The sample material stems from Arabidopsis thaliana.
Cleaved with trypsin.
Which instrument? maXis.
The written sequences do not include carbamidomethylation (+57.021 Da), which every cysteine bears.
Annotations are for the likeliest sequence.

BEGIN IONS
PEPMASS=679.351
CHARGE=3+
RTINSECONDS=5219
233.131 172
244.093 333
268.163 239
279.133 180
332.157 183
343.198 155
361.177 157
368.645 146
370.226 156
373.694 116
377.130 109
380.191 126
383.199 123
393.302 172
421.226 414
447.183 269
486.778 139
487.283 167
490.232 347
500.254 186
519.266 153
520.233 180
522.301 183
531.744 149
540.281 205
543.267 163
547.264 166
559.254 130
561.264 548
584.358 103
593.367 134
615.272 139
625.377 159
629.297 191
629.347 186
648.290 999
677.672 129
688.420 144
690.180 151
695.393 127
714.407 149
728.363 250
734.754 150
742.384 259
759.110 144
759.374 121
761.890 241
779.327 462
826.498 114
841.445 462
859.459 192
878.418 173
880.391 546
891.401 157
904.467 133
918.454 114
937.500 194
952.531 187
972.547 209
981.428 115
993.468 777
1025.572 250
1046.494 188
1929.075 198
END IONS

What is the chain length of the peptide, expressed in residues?
Residues: 19.

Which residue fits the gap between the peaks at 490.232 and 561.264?
A residue mass of 71.037, that of alanine (A), matches the observed gap of 71.032.

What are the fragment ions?
361.177 -> y3 +GER, 490.232 -> y4 +E, 561.264 -> y5 +A, 648.290 -> y6 +S, 779.327 -> y7 +M, 880.391 -> y8 +T, 993.468 -> y9 +L, 332.157 -> b3 +M[Oxidation]LA, 447.183 -> b4 +D, 859.459 -> b8, 972.547 -> b9 +L, 1046.494 -> y10-18, 742.384 -> b7-18, 841.445 -> b8-18, 1025.572 -> b10-18, 233.131 -> a2

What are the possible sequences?
M[Oxidation]LADILSVLALTMSAEGER
Reliability: almost certain, 99%

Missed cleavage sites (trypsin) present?
No, none.

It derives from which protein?
26S proteasome non-ATPase regulatory subunit 2 homolog B (RPN1B, Q6XJG8), residues 115 to 133 (other genes whose proteins hold it: 2).

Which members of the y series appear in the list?
y3, y4, y5, y6, y7, y8 and y9.

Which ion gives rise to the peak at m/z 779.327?
That peak, m/z 779.327, is y7: the last 7 residues (MSAEGER), charge 1+.